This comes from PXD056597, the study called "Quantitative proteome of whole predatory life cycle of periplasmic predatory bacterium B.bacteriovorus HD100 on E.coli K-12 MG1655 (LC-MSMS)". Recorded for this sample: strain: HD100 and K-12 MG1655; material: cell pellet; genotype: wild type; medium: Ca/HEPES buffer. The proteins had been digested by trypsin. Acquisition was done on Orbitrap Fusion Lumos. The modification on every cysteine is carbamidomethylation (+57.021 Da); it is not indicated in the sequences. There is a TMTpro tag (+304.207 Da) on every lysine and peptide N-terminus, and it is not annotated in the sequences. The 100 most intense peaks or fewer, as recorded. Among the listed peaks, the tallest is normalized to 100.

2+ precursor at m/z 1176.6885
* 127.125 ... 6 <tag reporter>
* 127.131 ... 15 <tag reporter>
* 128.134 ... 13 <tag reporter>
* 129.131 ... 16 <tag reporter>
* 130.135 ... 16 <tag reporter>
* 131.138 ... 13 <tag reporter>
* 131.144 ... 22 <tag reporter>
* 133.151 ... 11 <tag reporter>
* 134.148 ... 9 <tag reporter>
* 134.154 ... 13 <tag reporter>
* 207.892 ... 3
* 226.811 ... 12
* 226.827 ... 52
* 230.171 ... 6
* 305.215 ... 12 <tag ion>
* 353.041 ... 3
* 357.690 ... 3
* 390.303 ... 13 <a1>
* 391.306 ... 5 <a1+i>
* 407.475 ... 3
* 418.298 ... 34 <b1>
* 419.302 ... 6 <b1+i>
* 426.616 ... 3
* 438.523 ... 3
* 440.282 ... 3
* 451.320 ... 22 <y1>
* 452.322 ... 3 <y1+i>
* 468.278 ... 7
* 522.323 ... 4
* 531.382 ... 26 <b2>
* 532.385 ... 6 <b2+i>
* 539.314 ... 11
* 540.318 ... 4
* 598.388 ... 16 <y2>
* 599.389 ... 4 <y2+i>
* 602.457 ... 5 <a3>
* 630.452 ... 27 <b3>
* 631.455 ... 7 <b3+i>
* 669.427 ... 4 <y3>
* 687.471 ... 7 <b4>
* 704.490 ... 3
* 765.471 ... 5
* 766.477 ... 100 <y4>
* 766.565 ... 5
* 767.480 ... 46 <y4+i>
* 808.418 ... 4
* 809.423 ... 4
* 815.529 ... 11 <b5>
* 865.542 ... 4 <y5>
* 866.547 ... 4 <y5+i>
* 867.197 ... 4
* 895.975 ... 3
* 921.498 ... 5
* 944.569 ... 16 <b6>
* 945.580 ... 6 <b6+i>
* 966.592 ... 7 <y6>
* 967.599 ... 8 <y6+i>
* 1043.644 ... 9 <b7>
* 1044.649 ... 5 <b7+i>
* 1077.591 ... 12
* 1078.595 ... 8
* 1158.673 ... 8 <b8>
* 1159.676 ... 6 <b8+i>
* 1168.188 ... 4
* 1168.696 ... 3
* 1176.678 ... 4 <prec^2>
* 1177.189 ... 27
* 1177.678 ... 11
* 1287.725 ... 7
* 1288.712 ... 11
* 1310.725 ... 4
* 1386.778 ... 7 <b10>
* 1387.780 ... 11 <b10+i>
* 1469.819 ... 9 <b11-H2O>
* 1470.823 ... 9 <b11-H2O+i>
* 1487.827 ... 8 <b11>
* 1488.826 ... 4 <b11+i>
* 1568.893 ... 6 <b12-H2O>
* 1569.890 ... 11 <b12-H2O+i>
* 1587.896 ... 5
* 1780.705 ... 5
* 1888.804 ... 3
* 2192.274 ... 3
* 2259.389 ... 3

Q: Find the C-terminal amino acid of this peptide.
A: That is lysine (K).

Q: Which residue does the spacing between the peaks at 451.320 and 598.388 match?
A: Difference 147.068, in line with phenylalanine (F) (residue mass 147.068).

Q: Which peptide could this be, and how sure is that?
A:
  ILVGQEVDEVTVPAFK	firm

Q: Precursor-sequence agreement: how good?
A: We calculate m/z 1176.6871, so the error is +1.1 ppm.

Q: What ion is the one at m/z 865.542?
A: m/z 865.542 corresponds to y5, i.e. the last 5 residues (VPAFK), charge 1+.

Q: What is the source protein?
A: ATP synthase epsilon chain (atpC, Q6MGM8), residues 14 to 29.